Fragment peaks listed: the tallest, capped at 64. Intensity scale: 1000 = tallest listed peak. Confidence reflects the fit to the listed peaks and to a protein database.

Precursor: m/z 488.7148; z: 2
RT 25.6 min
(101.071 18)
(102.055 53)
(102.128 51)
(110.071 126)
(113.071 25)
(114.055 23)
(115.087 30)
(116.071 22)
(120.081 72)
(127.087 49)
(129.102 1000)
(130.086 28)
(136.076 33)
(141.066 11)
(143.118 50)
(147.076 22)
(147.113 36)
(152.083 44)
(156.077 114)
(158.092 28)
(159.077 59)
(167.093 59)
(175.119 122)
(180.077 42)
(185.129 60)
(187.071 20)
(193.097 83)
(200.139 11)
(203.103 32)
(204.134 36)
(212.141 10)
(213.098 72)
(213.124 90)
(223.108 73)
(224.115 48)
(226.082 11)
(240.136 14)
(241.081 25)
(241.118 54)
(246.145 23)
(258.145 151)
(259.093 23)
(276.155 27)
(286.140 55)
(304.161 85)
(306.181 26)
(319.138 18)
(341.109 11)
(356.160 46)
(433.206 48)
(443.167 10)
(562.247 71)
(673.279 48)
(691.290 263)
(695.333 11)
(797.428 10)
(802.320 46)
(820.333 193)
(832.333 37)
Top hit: [+57.0215]-VEEEEER
Match confidence: very likely
Modified residues: carbamidomethylation on the N-terminus | Calculated mass: 975.4145 Da | Precursor error: +0.5 ppm | Bond coverage: 6 of 6 | Residues the ladder does not order: none
Assigned peaks:
mz,ion
175.119,y1
304.161,y2
433.206,y3
562.247,y4
691.290,y5
820.333,y6
286.140,b2
158.092,y1-NH3
129.102,a1
258.145,a2
241.081,internal EE-H2O
259.093,internal EE
102.055,imm. E

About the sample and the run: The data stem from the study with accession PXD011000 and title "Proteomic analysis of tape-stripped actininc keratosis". This one is from Homo sapiens. The study evaluates tape stripping of the stratum corneum as a non-invasive way to profile the skin proteome in actinic keratosis. Tape strips from lesional and normal skin of five patients were analysed by label-free LC-MS/MS, each in two technical replicate injections. Sample conditions: material: skin stratum corneum (tape strip); clinical group: actinic keratosis lesion. Digest: trypsin. Acquisition details: instrument Q Exactive, fragmentation HCD.